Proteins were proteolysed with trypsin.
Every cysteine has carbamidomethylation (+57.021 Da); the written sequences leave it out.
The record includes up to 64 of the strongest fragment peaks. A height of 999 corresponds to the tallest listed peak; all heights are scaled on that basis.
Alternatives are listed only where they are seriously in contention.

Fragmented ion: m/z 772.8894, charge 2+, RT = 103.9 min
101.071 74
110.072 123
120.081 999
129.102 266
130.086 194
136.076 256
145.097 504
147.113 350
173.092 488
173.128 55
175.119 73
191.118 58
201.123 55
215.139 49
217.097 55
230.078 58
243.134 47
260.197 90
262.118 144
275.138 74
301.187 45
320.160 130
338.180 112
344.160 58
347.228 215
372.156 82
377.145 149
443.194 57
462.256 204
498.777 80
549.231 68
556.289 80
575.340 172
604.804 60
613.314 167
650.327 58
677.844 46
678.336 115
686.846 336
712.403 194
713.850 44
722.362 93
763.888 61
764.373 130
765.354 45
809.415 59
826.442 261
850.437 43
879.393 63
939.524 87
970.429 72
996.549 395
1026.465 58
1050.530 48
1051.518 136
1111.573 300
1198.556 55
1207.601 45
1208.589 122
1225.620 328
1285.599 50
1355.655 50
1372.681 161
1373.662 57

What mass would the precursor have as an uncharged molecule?
Mass (neutral) 1543.764 Da, computed as (m/z − 1.00728) × 2.

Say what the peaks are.
147.113 (y1), 260.197 (y2), 347.228 (y3), 462.256 (y4), 575.340 (y5), 712.403 (y6), 826.442 (y7), 939.524 (y8), 996.549 (y9), 498.777 (y9^2), 1111.573 (y10), 556.289 (y10^2), 1225.620 (y11), 613.314 (y11^2), 1372.681 (y12), 686.846 (y12^2), 722.362 (y13^2), 173.092 (b2), 320.160 (b3), 549.231 (b5), 970.429 (b9), 1198.556 (b11), 129.102 (y1-H2O), 130.086 (y1-NH3), 809.415 (y7-NH3), 1207.601 (y11-H2O), 1208.589 (y11-NH3), 604.804 (y11-NH3^2), 1355.655 (y12-NH3), 677.844 (y12-H2O^2), 678.336 (y12-NH3^2), 713.850 (y13-NH3^2), 145.097 (a2), 763.888 (precursor-H2O^2), 764.373 (precursor-NH3^2), 173.128 (internal-SL-CO), 201.123 (internal-SL), 230.078 (internal-ND), 262.118 (internal-FN), 377.145 (internal-FND), 110.072 (immonium H), 120.081 (immonium F)

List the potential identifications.
TAFNDGLNHLDSLK (prob. 0.99)

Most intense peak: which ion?
At m/z 120.081 the ion is immonium F, which denotes the immonium ion of phenylalanine.

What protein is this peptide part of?
Hemoglobin subunit beta-1 (Hbb-b1, P02088), residues 70 to 83; the same sequence is also encoded elsewhere (other genes: 2).

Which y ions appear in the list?
y1, y2, y3, y4, y5, y6, y7, y8, y9, y10, y11, y12 and y13.